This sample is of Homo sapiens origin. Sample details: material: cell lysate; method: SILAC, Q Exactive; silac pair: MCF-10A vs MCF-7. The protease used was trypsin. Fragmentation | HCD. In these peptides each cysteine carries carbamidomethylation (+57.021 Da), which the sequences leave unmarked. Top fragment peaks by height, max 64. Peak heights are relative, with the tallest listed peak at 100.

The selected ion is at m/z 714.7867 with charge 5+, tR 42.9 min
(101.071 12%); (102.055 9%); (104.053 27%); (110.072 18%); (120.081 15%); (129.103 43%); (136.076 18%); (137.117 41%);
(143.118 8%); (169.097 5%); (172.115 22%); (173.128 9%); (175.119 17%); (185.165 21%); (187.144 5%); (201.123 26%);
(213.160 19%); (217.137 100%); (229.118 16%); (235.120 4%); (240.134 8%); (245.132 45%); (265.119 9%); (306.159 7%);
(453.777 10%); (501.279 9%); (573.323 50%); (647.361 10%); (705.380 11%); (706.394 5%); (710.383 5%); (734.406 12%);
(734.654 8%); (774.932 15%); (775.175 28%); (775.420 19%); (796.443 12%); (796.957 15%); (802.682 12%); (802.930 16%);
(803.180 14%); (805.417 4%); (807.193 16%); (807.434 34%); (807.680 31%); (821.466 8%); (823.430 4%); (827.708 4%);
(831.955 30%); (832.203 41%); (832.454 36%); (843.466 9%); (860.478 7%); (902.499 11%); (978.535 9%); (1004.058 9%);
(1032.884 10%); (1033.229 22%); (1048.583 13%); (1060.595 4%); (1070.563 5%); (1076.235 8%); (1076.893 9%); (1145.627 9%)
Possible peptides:
* MLVEYTQNQKDVLSEKEKKLEEYKQKLAR isolated at M+1, probability 40%
* MLVEYTQN[+0.9840]QKDVLSEKEKKLEEYKQKLAR, probability 25%
* MLVEYTQ[+0.9840]NQKDVLSEKEKKLEEYKQKLAR, probability 15%
* MLVEYTQNQ[+0.9840]KDVLSEKEKKLEEYKQKLAR, probability 10%
Organism: Homo sapiens
Interpreted peaks, taking the likeliest candidate: y1+ = 175.119; y7++ = 453.777; y16++ = 1004.058; y17++ = 1060.595; y20+++ = 821.466; y24+++ = 978.535; y25+++ = 1032.884; b2+ = 245.132; a2+ = 217.137; Q immonium = 101.071; E immonium = 102.055; M immonium = 104.053; Y immonium = 136.076